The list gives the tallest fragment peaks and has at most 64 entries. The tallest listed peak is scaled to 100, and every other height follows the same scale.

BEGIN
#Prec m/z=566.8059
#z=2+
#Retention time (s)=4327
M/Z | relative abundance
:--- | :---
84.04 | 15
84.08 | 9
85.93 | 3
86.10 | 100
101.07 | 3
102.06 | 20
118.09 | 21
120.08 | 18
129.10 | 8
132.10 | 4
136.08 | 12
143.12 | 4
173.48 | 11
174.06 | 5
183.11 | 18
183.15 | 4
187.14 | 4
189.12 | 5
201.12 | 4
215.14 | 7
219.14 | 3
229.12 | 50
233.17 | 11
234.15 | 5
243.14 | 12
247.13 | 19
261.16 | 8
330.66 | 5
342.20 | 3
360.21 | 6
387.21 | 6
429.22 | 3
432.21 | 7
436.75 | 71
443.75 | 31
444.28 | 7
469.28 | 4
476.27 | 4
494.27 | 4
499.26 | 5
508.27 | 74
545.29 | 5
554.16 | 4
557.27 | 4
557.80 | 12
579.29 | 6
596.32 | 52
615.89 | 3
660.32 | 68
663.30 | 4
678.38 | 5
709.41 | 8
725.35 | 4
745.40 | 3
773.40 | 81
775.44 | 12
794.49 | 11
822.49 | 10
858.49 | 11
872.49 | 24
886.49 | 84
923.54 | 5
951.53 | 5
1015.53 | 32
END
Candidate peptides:
* RQM[+15.9949]LDILEV: near certain
Chemical formula: C48H85N13O16S; Calculated mass: 1131.5958 Da; Precursor error: +1.3 ppm; Bonds covered: 6 of 8; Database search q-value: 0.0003; Protein: DNA excision repair protein ERCC-6 (ERCC6, Q03468); Position in protein: 865-873; Protein's organism: Homo sapiens; Neutral mass: 1131.597 Da; Residues whose order the peaks leave open: R1-M3
Ion assignments: {"118.09": "y1+", "247.13": "y2+", "360.21": "y3+", "432.21": "b3+", "545.29": "b4+", "660.32": "b5+", "330.66": "b5++", "773.40": "b6+", "387.21": "b6++", "886.49": "b7+", "443.75": "b7++", "1015.53": "b8+", "508.27": "b8++", "229.12": "y2-H2O+", "342.20": "y3-H2O+", "596.32": "b5-CH4SO+", "709.41": "b6-CH4SO+", "822.49": "b7-CH4SO+", "951.53": "b8-CH4SO+", "499.26": "b8-H2O++", "858.49": "a7+", "557.80": "precursor-H2O++", "215.14": "LE-CO internal", "243.14": "LE internal", "84.04": "E-H2O immonium", "86.10": "L/I immonium", "101.07": "Q immonium", "102.06": "E immonium"}

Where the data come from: The sample under study is from Homo sapiens. Sample conditions: run type: fraction series; strain: SK-N-MC expressing HLA-A*02:01; material: cells; health: Ewing sarcoma; treatment: interferon gamma; dose: 100 IU/mL; time: 24 h; extract: HLA class I peptides (bb7.2 immunoprecipitation); fraction: 2. Peptides analyzed as is, no protease digest. MS instrument: Orbitrap Fusion | fragmentation: HCD.